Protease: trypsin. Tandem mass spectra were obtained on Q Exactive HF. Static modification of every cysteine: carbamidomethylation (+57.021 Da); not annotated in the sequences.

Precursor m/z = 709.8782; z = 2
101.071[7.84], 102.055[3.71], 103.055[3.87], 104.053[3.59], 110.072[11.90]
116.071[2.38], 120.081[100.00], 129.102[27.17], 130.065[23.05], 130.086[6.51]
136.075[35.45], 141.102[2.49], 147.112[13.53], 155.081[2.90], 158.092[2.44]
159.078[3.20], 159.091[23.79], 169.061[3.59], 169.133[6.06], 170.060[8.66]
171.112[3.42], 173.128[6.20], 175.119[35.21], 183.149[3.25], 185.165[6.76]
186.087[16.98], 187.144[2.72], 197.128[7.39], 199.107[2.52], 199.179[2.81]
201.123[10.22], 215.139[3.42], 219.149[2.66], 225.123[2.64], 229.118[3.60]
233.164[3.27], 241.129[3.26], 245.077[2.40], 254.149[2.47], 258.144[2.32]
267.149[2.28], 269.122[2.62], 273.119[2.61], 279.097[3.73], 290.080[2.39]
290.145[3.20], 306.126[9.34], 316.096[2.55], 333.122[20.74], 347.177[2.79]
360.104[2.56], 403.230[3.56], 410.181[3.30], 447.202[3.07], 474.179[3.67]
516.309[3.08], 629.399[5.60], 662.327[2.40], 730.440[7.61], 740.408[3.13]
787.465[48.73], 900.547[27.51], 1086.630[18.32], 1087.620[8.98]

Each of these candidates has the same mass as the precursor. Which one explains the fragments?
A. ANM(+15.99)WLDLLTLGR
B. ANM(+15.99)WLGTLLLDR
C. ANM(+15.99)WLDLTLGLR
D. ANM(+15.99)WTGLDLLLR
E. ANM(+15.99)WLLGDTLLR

B
How many b and y ions match? 6 for A, 11 for B, 6 for C, 6 for D and 6 for E.

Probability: 0.99
Peak labels:
- immonium M, 104.053
- a2, 158.092
- immonium W, 159.091
- b2-NH3, 169.061
- y1, 175.119
- b2, 186.087
- b3-CH4SO, 269.122
- y2-NH3, 273.119
- y2, 290.145
- b3-NH3, 316.096
- b3, 333.122
- y3, 403.230
- internal-M(+15.99)WL, 447.202
- y4, 516.309
- y5, 629.399
- y6, 730.440
- y7, 787.465
- y8, 900.547
- y9, 1086.630